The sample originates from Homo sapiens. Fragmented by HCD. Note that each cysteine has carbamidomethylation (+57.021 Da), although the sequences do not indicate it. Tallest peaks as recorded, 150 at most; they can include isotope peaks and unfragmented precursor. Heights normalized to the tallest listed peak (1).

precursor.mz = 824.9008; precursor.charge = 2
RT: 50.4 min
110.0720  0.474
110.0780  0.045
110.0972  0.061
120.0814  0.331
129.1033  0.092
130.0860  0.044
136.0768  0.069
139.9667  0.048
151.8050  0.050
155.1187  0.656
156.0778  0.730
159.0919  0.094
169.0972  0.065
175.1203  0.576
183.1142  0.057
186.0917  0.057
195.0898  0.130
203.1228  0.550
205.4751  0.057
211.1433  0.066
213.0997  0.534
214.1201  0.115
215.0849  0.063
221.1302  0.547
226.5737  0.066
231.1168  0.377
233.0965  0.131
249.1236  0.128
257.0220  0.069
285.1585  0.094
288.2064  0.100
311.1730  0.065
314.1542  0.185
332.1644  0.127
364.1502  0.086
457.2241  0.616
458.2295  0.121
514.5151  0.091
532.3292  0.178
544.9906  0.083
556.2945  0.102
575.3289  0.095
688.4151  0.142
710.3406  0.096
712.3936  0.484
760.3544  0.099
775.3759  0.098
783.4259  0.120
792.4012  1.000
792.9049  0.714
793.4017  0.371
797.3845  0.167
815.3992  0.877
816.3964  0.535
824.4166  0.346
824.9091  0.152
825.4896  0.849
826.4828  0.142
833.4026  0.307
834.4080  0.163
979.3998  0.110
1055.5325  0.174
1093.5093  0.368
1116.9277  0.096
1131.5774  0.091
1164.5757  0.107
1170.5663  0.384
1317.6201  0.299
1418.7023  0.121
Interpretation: VMTFDDDIRVPFGH
Assignment confidence: 99%
Mods: none
Chemical formula: C74H109N19O22S
Theoretical neutral mass: 1647.7715 Da
Error: +9.4 ppm
Explained intensity: 44%
Source protein: Armadillo repeat-containing protein 6 (ARMC6, Q6NXE6)
Position in protein: 248-261
Precursor neutral mass: 1647.787 Da
Matched peaks: 156.08 -> y1 +H | 213.10 -> y2 +G | 457.22 -> y4 +PF | 556.29 -> y5 +V | 712.39 -> y6 +R | 1055.53 -> y9 +DDI | 1170.57 -> y10 +D | 1317.62 -> y11 +F | 775.38 -> y13^2 +MT | 231.12 -> b2 +VM | 332.16 -> b3 +T | 1093.51 -> b9 | 195.09 -> y2-H2O | 314.15 -> b3-H2O | 1418.70 -> b12-H2O | 710.34 -> b12-NH3^2 | 203.12 -> a2 | 215.08 -> internal MT-H2O | 221.13 -> internal TF-CO | 233.10 -> internal MT | 249.12 -> internal TF | 364.15 -> internal TFD | 110.07 -> Imm-H | 120.08 -> Imm-F | 458.23 -> y4 iso1